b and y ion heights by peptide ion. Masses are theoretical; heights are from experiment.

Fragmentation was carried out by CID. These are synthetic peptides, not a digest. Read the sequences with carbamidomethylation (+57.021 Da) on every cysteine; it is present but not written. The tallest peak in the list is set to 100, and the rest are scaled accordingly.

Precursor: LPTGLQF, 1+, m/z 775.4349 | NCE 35
294.1448[6] = y2+
312.1918[6] = b3+
369.2133[23] = b4+
464.2504[13] = y4+
482.2973[41] = b5+
565.2980[10] = y5+
610.3559[100] = b6+
662.3508[29] = y6+

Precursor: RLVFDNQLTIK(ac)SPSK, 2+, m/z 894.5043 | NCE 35
331.1976[29] = y3+
369.2609[4] = b3+
418.2296[27] = y4+
458.2791[1] = y8++
493.7745[1] = b8++
516.3293[6] = b4+
544.2984[2] = b9++
579.3299[1] = y10++
588.3351[28] = y5+
600.8404[11] = b10++
631.3562[100] = b5+
685.8932[2] = b11++
701.4192[15] = y6+
729.4092[4] = b12++
745.3992[6] = b6+
759.9117[1] = y13++
777.9355[5] = b13++
802.4669[18] = y7+
816.4538[1] = y14++
821.4516[6] = b14++
873.4577[12] = b7+
915.5510[7] = y8+
986.5418[24] = b8+
1043.6095[8] = y9+
1087.5895[22] = b9+
1157.6525[80] = y10+
1200.6736[46] = b10+
1272.6794[5] = y11+
1370.7791[68] = b11+
1419.7478[4] = y12+
1457.8110[69] = b12+
1518.8163[2] = y13+
1554.8639[1] = b13+
1631.9003[3] = y14+
1641.8959[3] = b14+

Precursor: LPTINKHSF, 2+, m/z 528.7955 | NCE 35
166.0863[8] = y1+
253.1183[8] = y2+
312.1918[5] = b3+
390.1772[18] = y3+
402.7400[5] = b7++
423.7271[13] = y7++
425.2758[3] = b4+
446.2560[100] = b8++
472.2534[53] = y8++
518.2722[5] = y4+
632.3151[8] = y5+
667.4138[5] = b6+
745.3992[5] = y6+
846.4468[11] = y7+
891.5047[8] = b8+

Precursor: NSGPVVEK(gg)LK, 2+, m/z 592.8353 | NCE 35
202.0822[16] = b2+
259.1037[9] = b3+
260.1969[7] = y2+
356.1565[2] = b4+
455.2249[7] = b5+
463.7871[61] = y7++
492.2979[100] = y8++
502.3347[21] = y3+
519.7825[1] = b9++
535.8138[74] = y9++
554.2933[13] = b6+
631.3774[75] = y4+
683.3359[3] = b7+
730.4457[58] = y5+
829.5142[9] = y6+
925.4738[6] = b8+
926.5670[61] = y7+
983.5884[42] = y8+
1038.5579[13] = b9+

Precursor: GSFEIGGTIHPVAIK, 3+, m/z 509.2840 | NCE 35
292.1292[4] = b3+
332.7107[4] = y6++
389.2527[4] = y7++
439.7766[2] = y8++
496.7980[92] = y10++
527.3552[10] = y5+
534.2559[39] = b5+
553.3400[92] = y11++
591.2773[8] = b6+
617.8613[65] = y12++
664.4141[6] = y6+
691.3956[100] = y13++

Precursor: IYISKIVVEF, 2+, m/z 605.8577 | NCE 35
277.1547[92] = b2+
295.1288[21] = y2+
390.2387[12] = b3+
394.1973[33] = y3+
458.7969[3] = b8++
467.7840[4] = y8++
477.2708[10] = b4+
493.2657[8] = y4+
523.3182[49] = b9++
549.3157[3] = y9++
718.4498[12] = b6+
734.4447[7] = y6+
817.5182[59] = b7+
821.4767[40] = y7+
916.5866[63] = b8+
934.5608[100] = y8+
1045.6292[38] = b9+
1097.6241[4] = y9+

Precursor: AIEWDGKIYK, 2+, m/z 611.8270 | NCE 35
185.1284[15] = b2+
310.1761[21] = y2+
314.1711[18] = b3+
423.2602[16] = y3+
455.2451[15] = y7++
457.2425[1] = b8++
500.2504[6] = b4+
519.7664[100] = y8++
538.7742[3] = b9++
551.3552[4] = y4+
576.3084[37] = y9++
672.2988[1] = b6+
723.4036[52] = y6+
800.3937[9] = b7+
909.4828[98] = y7+
913.4778[27] = b8+
1038.5255[85] = y8+
1076.5411[24] = b9+

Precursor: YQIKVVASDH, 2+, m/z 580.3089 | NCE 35
264.6243[2] = y5++
271.1037[7] = y2+
292.1292[90] = b2+
358.1357[15] = y3+
366.2262[2] = b6++
378.2060[1] = y7++
405.2133[26] = b3+
429.1729[32] = y4+
434.7480[12] = y8++
498.7773[13] = y9++
502.7742[5] = b9++
528.2413[55] = y5+
533.3082[8] = b4+
627.3097[52] = y6+
632.3766[22] = b5+
731.4450[27] = b6+
755.4046[62] = y7+
802.4822[11] = b7+
868.4887[100] = y8+
889.5142[8] = b8+
996.5472[1] = y9+
1004.5411[47] = b9+